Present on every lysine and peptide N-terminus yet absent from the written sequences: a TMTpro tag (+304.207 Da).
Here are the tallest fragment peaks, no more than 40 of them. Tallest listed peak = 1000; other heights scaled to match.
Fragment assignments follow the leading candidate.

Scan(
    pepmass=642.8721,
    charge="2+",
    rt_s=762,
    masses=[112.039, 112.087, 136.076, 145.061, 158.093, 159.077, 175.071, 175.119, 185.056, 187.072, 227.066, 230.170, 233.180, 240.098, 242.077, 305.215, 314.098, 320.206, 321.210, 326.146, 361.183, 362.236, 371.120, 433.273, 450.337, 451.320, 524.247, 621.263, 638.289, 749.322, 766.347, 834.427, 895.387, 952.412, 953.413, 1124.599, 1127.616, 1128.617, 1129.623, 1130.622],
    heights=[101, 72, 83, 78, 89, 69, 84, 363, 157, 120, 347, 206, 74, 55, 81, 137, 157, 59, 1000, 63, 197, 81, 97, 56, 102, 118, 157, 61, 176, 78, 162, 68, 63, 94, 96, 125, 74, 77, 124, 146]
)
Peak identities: 451.32 y1+, 362.24 b1+, 433.27 b2+, 834.43 b6+, 305.22 intact tag
Best candidate: GAGTNEK [90%]
Modified residues: only the fixed ones | Elemental formula: C42[13C]14H95N11[15N]4O18 | Theoretical neutral mass: 1283.7331 Da | Precursor mass error: -2.7 ppm | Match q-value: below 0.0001 | Protein: Annexin A5 (ANXA5, P08758) | Taxon: Homo sapiens | Observed mass: 1283.730 Da

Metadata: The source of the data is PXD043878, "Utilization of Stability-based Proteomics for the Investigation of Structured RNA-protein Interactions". organism=Homo sapiens. Sample conditions: strain: LNCaP; material: nuclear lysate. The protease here was trypsin. Instrument: Orbitrap Exploris 480, HCD.